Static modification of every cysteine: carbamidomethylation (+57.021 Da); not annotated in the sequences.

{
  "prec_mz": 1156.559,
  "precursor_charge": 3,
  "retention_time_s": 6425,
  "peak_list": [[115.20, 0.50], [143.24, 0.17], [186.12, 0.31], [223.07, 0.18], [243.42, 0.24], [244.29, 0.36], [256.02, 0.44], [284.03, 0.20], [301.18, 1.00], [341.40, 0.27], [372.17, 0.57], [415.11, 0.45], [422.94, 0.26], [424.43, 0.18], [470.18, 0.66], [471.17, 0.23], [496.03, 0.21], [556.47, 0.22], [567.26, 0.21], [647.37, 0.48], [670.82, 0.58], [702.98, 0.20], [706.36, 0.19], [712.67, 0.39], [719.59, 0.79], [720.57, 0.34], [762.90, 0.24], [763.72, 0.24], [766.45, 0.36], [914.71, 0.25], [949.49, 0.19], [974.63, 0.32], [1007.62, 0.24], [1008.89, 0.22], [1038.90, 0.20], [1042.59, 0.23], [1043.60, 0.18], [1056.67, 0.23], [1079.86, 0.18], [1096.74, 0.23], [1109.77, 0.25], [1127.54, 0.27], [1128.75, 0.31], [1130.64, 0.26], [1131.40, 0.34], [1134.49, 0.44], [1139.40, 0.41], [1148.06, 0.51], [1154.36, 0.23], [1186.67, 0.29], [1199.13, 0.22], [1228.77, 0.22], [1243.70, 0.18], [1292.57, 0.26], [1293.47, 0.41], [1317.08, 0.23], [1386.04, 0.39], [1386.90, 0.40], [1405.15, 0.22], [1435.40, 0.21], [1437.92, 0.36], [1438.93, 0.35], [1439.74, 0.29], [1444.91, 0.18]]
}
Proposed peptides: {"(+43.01)-AADNPWGEGATTLEWTLSSPPPFHQFETLPK": 0.40}
Measured neutral mass: 3466.655 Da
Ion assignments: 115.20 (b1), 186.12 (b2), 244.29 (y2), 301.18 (b3), 415.11 (b4), 719.59 (y12^2), 762.90 (y13^2), 1127.54 (y19^2), 1186.67 (a12), 1228.77 (y21^2), 1243.70 (y10), 1292.57 (y23^2), 1386.04 (y25^2), 1437.92 (y12), 1438.93 (y12+i)

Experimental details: The sample under study is from Methylorubrum extorquens PA1. Recorded for this sample: strain: PA1; material: bacterial cells. Protein digestion was performed with trypsin. Instrument: Orbitrap Fusion (fragmentation by HCD). MS2 resolution: low (0.5 m/z tolerance).